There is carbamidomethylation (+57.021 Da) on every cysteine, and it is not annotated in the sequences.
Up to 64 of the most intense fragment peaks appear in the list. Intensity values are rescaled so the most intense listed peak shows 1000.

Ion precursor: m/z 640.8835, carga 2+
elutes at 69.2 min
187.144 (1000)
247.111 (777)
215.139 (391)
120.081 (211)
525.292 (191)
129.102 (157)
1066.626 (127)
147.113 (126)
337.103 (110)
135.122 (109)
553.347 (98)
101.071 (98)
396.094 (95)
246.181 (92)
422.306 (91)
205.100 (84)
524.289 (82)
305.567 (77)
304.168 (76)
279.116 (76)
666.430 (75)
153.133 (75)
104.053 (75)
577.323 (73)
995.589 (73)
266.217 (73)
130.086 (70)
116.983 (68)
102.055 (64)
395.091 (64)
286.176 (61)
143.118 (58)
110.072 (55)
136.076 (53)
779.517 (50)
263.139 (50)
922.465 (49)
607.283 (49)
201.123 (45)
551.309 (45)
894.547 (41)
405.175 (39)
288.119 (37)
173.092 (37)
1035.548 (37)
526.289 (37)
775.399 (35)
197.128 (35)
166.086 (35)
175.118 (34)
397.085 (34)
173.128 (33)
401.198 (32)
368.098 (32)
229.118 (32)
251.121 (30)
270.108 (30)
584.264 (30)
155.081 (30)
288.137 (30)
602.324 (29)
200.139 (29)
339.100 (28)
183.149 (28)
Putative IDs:
1) TLATDILMGVLK[+6.0201] - 99%
Mods: a heavy SILAC label on K12; Molecular formula: C51[13C]6H103N13O17S; Calculated monoisotopic mass: 1279.7517 Da; Precursor error: +0.6 ppm; Explained intensity: 41%; Bonds covered: 9 of 11; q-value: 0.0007; Source protein: ATP-dependent RNA helicase DHX15 (Dhx15, O35286); Location: 266-277; Taxon: Mus musculus; Neutral mass: 1279.752 Da; Order not fixed by the main ion series: T1-L2, G9-V10
Fragment ions: a2 (187.14), b2 (215.14), y10 (1066.63), y1-H2O (135.12), y5 (553.35), y4 (422.31), y6 (666.43), y1 (153.13), immonium M (104.05), y9 (995.59), y2 (266.22), b3 (286.18), y7 (779.52), y8 (894.55), internal ATD (288.12), b2-H2O (197.13), internal ATD-H2O (270.11), internal MGV (288.14)

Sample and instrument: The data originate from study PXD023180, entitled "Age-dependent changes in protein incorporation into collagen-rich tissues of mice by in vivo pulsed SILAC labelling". Source species: Mus musculus. Conditions of this sample: treatment: pulsed SILAC heavy lysine diet. The proteins were cleaved with trypsin. Fragmentation = HCD.